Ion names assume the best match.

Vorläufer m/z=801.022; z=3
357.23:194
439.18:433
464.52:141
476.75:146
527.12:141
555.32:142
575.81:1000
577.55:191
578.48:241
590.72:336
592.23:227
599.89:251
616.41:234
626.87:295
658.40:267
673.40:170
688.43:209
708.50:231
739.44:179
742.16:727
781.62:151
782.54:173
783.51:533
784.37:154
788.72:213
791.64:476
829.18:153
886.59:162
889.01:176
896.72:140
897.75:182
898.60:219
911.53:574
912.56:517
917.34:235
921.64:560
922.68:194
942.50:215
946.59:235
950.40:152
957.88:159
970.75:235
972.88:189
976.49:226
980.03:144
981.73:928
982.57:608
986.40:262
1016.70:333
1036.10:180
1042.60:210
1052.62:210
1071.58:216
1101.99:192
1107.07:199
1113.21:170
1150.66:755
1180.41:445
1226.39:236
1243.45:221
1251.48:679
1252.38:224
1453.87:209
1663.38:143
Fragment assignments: y3+ (439.18), y10+ (1150.66), y10++ (575.81), b7+ (616.41), b11+ (976.49), b13+ (1180.41), b13++ (590.72), b14+ (1251.48), b20++ (946.59), b21++ (981.73), y5-NH3+ (592.23), y10-H3PO4+ (1052.62), b22-H3PO4++ (1016.70), b14+ isotope (1252.38)
Matches:
- AAAASPFAM[Oxidation]AAGFAPADEEVAS[Phospho]PR (0.90)
Modifications: oxidation on M9 and phosphorylation on S22 | Elemental formula: C101H154N27O37PS | Monoisotopic mass: 2400.0457 Da | Intensity explained: 34% | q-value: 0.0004 | Neutral mass: 2400.044 Da | Order not fixed by the main ion series: A1-F7, A8-A11, G12-F13, P15-V20, S22-R24

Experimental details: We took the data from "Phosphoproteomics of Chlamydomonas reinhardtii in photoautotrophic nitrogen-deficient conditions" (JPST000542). The study asks which phosphorylation events depend on the kinase TAR1 in Chlamydomonas reinhardtii under photoautotrophic nitrogen-deficient conditions with air containing 5% CO2. Wild type, the tar1-1 mutant and a third line (C1, probably a complemented line) were sampled at 0, 0.5 and 6 h, with four replicates each, for phosphoproteomics. Recorded for this sample: organism: Chlamydomonas reinhardtii; material: cells; medium: photoautotrophic, nitrogen-deficient, air with 5% CO2. The digesting enzyme was trypsin. Instrument = LTQ Orbitrap. Fragment tolerance: 0.5 m/z.